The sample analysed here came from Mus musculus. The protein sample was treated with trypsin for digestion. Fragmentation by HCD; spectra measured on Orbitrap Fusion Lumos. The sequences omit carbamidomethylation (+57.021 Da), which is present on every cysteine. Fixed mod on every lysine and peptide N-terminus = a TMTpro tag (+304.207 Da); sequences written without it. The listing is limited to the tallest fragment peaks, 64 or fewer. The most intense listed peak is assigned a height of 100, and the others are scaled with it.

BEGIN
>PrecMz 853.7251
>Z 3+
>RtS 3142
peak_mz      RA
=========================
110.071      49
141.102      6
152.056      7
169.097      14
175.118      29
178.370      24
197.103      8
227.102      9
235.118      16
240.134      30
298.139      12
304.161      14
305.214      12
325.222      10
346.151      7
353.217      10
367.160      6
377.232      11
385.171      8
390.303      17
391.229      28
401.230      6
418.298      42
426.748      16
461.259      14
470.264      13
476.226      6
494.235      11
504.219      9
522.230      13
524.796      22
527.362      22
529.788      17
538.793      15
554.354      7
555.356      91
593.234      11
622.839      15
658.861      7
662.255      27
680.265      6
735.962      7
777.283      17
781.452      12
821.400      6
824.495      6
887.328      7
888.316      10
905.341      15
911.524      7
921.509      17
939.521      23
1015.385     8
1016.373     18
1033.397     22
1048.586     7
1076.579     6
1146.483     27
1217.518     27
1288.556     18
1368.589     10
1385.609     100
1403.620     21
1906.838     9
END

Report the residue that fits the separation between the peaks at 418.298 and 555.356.
A difference of 137.058 is observed; it matches histidine (H), residue mass 137.059.

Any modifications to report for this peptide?
Yes. Reportable: phosphorylation on S15.

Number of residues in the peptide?
19 residues in total.

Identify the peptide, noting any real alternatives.
  IHPEASHPAAIQQDS(+79.97)CEER 99%

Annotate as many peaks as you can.
imm. H at 110.071, int. PA-CO at 141.102, int. PA at 169.097, y1 at 175.118, int. PE at 227.102, int. HP at 235.118, int. PAA at 240.134, int. PEA at 298.139, y2 at 304.161, whole tag at 305.214, int. PAAI at 353.217, int. PEAS at 385.171, a1 at 390.303, b4(2+) at 391.229, b1 at 418.298, b5(2+) at 426.748, b6-H2O(2+) at 461.259, b6(2+) at 470.264, int. PEASH at 522.230, a2 at 527.362, b7-H2O(2+) at 529.788, b7(2+) at 538.793, b2 at 555.356, y4 at 593.234, b9(2+) at 622.839, y5-H3PO4 at 662.255, y6-H3PO4 at 777.283, b4 at 781.452, y7-H3PO4 at 905.341, a6 at 911.524, b6-H2O at 921.509, b6 at 939.521, y8-H3PO4 at 1033.397, a7 at 1048.586, b7 at 1076.579, y9-H3PO4 at 1146.483, y10-H3PO4 at 1217.518, y11-H3PO4 at 1288.556, y12-H3PO4 at 1385.609, y17-H3PO4 at 1906.838

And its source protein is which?
Protein Niban 1 (Niban1, Q3UW53), residues 741 to 759.